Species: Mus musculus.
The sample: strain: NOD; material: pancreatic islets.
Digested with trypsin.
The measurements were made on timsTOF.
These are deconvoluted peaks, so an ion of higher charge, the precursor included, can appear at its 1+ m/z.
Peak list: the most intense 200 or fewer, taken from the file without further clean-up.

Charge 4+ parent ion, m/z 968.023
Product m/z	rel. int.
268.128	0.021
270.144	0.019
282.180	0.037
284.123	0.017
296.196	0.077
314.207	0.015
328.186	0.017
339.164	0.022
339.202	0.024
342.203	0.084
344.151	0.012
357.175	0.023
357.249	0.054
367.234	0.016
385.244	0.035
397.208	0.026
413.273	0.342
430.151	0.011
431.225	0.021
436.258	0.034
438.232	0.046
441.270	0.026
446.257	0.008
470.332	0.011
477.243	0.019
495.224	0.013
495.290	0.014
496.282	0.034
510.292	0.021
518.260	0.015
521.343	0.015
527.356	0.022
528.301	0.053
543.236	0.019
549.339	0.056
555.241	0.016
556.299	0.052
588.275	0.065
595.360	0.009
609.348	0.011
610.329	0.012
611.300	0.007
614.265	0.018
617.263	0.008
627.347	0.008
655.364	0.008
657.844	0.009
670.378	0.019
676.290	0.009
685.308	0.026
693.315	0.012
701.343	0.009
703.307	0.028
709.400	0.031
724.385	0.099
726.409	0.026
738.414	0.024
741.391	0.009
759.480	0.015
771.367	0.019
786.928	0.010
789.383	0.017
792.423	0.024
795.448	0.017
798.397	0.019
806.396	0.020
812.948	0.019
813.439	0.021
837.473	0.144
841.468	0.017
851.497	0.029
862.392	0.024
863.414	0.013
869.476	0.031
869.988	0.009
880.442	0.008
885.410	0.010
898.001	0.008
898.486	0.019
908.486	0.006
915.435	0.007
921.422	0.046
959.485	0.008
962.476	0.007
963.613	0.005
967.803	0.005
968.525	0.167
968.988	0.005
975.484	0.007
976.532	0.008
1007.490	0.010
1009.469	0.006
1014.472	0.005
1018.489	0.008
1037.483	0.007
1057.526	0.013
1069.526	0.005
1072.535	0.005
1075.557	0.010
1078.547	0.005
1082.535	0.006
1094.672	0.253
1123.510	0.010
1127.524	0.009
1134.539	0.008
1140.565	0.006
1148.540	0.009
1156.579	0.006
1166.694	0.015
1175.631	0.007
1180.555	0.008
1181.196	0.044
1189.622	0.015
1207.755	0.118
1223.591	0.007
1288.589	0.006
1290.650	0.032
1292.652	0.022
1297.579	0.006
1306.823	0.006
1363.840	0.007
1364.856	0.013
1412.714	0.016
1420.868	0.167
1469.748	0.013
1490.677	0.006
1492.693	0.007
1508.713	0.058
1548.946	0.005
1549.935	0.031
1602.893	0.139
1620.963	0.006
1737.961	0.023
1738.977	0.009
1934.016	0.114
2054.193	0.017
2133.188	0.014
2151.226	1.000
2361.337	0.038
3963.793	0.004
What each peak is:
y3 357.249
y4 470.332
y8 963.613
y14 1602.893
y18 2054.193
y19 2151.226
y21 2361.337
y21 2+ 1181.196
b7 693.315
b8 806.396
b9 921.422
b10 1018.489
b15 1508.713
y19-H2O 2133.188
b3-H2O 270.144
b4-H2O 357.175
b7-NH3 676.290
b8-NH3 789.383
b11-NH3 1148.540
b15-H2O 1490.677
internal QPL 339.202
internal SIVL 413.273
internal PPLQI 549.339
internal PFGTGQ 588.275
Peptide: LSSSFGNLDPFGTGQPLPPLQIPQQSAQH(+57.02)SIVLPLK [less likely]